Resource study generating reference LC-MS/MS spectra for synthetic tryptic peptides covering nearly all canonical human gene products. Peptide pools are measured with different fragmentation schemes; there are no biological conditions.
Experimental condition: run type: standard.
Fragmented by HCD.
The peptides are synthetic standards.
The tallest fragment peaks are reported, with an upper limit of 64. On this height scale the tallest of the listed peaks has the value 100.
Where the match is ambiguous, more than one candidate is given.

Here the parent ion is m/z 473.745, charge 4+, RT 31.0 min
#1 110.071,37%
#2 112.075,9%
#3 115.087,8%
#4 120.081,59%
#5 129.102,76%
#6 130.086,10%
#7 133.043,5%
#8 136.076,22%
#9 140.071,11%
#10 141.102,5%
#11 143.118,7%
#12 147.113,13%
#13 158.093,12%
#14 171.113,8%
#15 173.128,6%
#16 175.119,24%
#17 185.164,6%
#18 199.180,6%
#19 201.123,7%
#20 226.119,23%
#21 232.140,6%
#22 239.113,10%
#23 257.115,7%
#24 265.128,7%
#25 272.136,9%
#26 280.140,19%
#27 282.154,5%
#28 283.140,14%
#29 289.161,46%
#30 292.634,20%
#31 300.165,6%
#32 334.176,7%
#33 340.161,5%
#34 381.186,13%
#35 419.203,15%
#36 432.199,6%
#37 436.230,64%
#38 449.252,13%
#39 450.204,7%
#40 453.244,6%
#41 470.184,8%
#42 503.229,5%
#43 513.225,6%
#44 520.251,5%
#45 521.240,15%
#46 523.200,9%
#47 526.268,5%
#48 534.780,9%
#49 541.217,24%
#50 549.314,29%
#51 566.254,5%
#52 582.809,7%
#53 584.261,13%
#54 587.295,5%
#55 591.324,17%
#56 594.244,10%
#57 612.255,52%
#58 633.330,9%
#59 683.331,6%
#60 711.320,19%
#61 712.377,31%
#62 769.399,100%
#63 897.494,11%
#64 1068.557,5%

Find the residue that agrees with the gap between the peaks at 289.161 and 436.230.
gap=147.069; residue=phenylalanine (F); residue mass=147.068

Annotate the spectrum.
{"769.399": "y7+", "436.230": "y4+", "120.081": "imm. F", "612.255": "b6+", "289.161": "y3+", "110.071": "imm. H", "712.377": "y6+", "549.314": "y5+", "175.119": "y1+", "541.217": "b5+", "136.076": "imm. Y", "280.140": "b3+", "711.320": "b7+", "591.324": "y11++", "419.203": "y4-NH3+", "381.186": "b4+", "449.252": "y8++", "584.261": "a6+", "158.093": "y1-NH3+", "897.494": "y8+", "594.244": "b6-H2O+", "239.113": "internal-HT", "534.780": "y10++", "272.136": "y3-NH3+", "171.113": "internal-AV", "470.184": "internal-AHTC[+57.0215]", "115.087": "a2+", "143.118": "internal-AV-CO", "334.176": "internal-GYI", "582.809": "y11-NH3++", "513.225": "a5+", "232.140": "y2+", "300.165": "internal-GNK", "683.331": "a7+", "526.268": "y10-NH3++", "133.043": "imm. C(cam)", "1068.557": "y10+"}

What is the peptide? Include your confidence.
AAHTC[+57.0215]AVLGNKGYIFGGR (prob. 99%)

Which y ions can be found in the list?
y1, y2, y3, y4, y5, y6, y7, y8, y10 and y11.